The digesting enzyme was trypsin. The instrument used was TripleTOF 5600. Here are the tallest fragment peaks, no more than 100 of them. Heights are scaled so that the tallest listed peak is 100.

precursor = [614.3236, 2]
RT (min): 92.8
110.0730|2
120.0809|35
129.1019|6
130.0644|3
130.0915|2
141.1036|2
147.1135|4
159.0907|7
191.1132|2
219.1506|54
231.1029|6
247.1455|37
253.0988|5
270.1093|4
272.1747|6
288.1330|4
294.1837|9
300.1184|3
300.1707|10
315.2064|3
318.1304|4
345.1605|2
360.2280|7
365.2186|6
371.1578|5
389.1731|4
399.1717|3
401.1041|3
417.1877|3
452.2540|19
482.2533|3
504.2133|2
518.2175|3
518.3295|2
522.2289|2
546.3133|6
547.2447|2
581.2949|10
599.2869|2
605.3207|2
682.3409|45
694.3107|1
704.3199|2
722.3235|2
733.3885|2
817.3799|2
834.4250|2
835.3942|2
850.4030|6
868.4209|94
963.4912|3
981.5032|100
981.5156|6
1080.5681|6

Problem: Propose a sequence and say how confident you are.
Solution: FVIWTESAFK, probability 0.99

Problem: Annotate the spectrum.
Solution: y8 = 981.5032; y7 = 868.4209; a2 = 219.1506; y6 = 682.3409; b2 = 247.1455; Imm-F = 120.0809; y4 = 452.2540; y5 = 581.2949; int(IW) = 300.1707; y2 = 294.1837; b3 = 360.2280; Imm-W = 159.0907; y3 = 365.2186; y7-H2O = 850.4030; int(IW-CO) = 272.1747; y1-H2O = 129.1019; y9 = 1080.5681; b4 = 546.3133; y1 = 147.1135; int(WT) = 288.1330; int(TES) = 318.1304; int(TES-H2O) = 300.1184; y8-H2O++ = 482.2533; y8-H2O = 963.4912; int(WTES) = 504.2133; p-H2O++ = 605.3207

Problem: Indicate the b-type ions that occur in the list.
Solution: b2, b3 and b4.